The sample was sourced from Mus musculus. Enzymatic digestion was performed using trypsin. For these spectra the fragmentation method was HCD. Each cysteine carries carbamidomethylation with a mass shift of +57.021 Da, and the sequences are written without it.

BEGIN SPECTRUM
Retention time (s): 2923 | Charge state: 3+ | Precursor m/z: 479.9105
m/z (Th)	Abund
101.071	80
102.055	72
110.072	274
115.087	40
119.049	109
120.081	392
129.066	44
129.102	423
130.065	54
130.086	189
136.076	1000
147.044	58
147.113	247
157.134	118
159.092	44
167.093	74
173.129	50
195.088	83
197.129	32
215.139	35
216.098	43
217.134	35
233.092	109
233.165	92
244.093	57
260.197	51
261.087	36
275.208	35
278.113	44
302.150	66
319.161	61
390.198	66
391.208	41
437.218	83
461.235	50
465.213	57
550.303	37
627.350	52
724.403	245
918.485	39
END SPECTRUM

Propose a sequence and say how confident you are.
- YNELGHPFGYLK	almost certain, 99%

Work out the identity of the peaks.
136.076 -> imm. Y, 129.102 -> y1-H2O, 120.081 -> imm. F, 110.072 -> imm. H, 147.113 -> y1, 724.403 -> y6, 130.086 -> y1-NH3, 195.088 -> int. GH, 437.218 -> int. ELGH, 167.093 -> int. GH-CO, 102.055 -> imm. E, 302.150 -> int. PFG, 244.093 -> int. NE, 465.213 -> int. PFGY, 627.350 -> y5, 260.197 -> y2, 278.113 -> b2, 216.098 -> int. NE-CO, 918.485 -> y8, 261.087 -> b2-NH3

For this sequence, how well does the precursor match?
The error is +0.6 ppm, given a calculated m/z of 479.9102.

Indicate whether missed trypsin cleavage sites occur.
No missed cleavages.

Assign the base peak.
You are looking at imm. Y at m/z 136.076, which corresponds to the immonium ion of tyrosine.